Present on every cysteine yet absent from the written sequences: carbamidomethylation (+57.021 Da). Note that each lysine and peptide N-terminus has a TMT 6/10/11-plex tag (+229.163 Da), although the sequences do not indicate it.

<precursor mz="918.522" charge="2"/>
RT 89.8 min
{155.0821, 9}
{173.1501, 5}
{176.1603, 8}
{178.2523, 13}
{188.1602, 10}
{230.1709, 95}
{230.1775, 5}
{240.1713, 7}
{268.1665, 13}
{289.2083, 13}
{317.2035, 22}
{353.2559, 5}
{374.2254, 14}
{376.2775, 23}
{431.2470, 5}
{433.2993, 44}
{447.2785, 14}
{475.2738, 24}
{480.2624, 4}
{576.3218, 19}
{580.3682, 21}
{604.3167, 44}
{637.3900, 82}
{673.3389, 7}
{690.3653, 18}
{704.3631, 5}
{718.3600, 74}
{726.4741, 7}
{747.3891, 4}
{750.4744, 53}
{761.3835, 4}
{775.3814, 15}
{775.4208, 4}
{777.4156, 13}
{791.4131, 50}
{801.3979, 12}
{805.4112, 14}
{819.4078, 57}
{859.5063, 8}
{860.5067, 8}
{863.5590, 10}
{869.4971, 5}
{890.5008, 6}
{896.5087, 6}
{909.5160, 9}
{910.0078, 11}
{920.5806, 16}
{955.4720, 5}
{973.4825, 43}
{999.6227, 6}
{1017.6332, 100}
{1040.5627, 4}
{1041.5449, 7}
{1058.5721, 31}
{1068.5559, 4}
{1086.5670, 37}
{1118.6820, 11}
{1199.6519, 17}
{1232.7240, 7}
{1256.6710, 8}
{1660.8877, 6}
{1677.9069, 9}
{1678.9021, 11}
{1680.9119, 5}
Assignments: 155.08: internal PG, 230.17: cleaved tag, 268.17: internal PGI, 289.21: a1, 317.20: b1, 374.23: b2, 376.28: y1, 433.30: y2, 447.28: a3, 475.27: b3, 576.32: a4, 580.37: y3, 604.32: b4, 637.39: y4, 690.37: a5, 718.36: b5, 750.47: y5, 791.41: a6, 801.40: b6-H2O, 819.41: b6, 863.56: y6, 909.52: precursor-H2O 2+, 910.01: precursor-NH3 2+, 920.58: y7, 955.47: b8-H2O, 973.48: b8, 1017.63: y8, 1058.57: a9, 1068.56: b9-H2O, 1086.57: b9, 1118.68: y9, 1199.65: b10, 1232.72: y10, 1256.67: b11
Shortlist:
#1 SGTENTPGIIGFGK (confident, 99%)
Mods: only the fixed ones
Elemental formula: C76[13C]8H136N18[15N]2O25
Calculated mass: 1835.0195 Da
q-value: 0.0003
From protein: Cysteine desulfurase IscS (iscS, B8FQR1)
Residues: 235-248
Species: Desulfitobacterium hafniense
Measured neutral mass: 1835.029 Da
Order not fixed by the main ion series: none

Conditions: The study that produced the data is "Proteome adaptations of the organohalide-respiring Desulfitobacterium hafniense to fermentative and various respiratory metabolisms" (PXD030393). Derived from Desulfitobacterium hafniense DCB-2. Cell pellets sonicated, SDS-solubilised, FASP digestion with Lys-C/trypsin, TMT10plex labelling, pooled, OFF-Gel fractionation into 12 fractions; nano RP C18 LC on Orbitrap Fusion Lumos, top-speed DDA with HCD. Sample conditions: strain: DCB-2; material: cells; extract: OFF-Gel peptide fraction; fraction: 05. The proteins underwent trypsin digestion. Acquired on Orbitrap Fusion Lumos with HCD.